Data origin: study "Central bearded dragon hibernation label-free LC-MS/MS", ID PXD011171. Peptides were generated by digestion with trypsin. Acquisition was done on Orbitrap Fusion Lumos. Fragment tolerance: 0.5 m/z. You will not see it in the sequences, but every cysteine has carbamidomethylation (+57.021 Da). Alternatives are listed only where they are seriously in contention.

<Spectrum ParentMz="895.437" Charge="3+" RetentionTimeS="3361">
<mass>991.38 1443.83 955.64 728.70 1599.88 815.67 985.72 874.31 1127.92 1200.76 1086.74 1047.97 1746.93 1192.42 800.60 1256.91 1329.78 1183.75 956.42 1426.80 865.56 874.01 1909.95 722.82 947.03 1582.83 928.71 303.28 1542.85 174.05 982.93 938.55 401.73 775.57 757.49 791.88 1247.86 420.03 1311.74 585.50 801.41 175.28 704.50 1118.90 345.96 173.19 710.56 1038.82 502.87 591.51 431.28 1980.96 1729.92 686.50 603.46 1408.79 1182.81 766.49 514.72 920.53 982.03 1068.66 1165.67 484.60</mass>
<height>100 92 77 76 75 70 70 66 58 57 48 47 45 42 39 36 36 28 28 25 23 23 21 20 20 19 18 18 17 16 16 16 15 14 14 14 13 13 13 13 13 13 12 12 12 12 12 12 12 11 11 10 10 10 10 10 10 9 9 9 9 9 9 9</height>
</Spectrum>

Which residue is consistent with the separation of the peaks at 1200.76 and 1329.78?
Subtraction gives 129.02, which matches the residue mass of glutamate (E) (129.04).

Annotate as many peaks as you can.
991.38 → y18^2
1443.83 → y13
955.64 → y17^2
728.70 → y6
1599.88 → y15
815.67 → y7
985.72 → y9
874.31 → y16^2
1127.92 → y20^2
1200.76 → y11
1086.74 → y10
1047.97 → y19^2
1746.93 → y16
1192.42 → y21^2
800.60 → y15^2
1256.91 → y22^2
1329.78 → y12
1426.80 → y13-17
1909.95 → y17
722.82 → y13^2
928.71 → y8
1542.85 → y14
938.55 → b8
757.49 → b7-18
1247.86 → y22-18^2
1311.74 → y12-18
704.50 → b6
173.19 → b2
710.56 → y6-18
1038.82 → y19-18^2
431.28 → b4
1980.96 → y18
1729.92 → y16-17
1182.81 → y11-18
920.53 → b8-18
982.03 → y18-18^2
1068.66 → y10-18

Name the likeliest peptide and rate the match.
TAEECLAYFGVNENTGLSPEQVKK
P(correct): 99%

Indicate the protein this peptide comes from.
Calcium-transporting ATPase (ATP2A1, A0ABM5GSL3), residues 8 to 31.

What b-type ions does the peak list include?
b2, b4, b6 and b8.